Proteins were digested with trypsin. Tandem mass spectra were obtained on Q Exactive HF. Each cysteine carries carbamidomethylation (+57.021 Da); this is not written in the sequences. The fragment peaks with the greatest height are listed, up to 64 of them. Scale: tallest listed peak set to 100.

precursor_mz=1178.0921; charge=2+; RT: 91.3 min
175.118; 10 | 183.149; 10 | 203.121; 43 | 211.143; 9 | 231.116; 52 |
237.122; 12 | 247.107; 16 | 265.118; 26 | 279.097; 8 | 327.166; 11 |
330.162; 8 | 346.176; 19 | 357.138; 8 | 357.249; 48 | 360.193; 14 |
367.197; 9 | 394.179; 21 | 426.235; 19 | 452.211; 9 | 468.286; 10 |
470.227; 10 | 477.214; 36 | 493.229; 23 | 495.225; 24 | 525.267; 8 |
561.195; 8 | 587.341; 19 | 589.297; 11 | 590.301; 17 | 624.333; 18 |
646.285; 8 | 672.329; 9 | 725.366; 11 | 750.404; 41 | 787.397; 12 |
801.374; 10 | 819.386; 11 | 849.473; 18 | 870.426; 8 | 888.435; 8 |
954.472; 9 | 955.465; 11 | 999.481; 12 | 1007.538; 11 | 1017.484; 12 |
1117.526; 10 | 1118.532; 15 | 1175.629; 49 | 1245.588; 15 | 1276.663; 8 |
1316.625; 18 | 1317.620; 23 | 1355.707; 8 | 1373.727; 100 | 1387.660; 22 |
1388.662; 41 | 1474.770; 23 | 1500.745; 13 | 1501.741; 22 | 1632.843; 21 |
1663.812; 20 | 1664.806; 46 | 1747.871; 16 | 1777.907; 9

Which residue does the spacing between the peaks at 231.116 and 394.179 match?
The interval measures 163.063 and matches tyrosine (Y), residue mass 163.063.

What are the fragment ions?
y3 +PIK at 357.249, y5 +TE at 587.341, y6 +Y at 750.404, y7 +V at 849.473, y9 +SA at 1007.538, y11 +PA at 1175.629, y13 +PT at 1373.727, y14 +T at 1474.770, y16 +GT at 1632.843, y17 +D at 1747.871, b2 +MV at 231.116, b3 +Y at 394.179, b4 +T at 495.225, y13-18 at 1355.707, b4-18 at 477.214, b5-18 at 590.301, a2 at 203.121, int. PI-28 at 183.149, int. PI at 211.143, int. YT-28 at 237.122, int. YT-18 at 247.107, int. YT at 265.118, int. PASA at 327.166, int. TLD at 330.162, int. PTPA at 367.197, int. PASAV at 426.235, int. YTLD at 493.229, int. PTPASA at 525.267, int. PASAVY at 589.297

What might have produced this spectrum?
1) MVYTLDGTTPTPASAVYTEPIK: high, 99%
Likely interfering peptide: YDANNIYLAAQYTQTYNATR, 2+, precursor 1177.56. Ions: y1 at 175.118, b2 at 279.097, y9 at 1117.526, y10 at 1245.588, y11 at 1316.625, y12 at 1387.660, y13 at 1500.745, y14 at 1663.812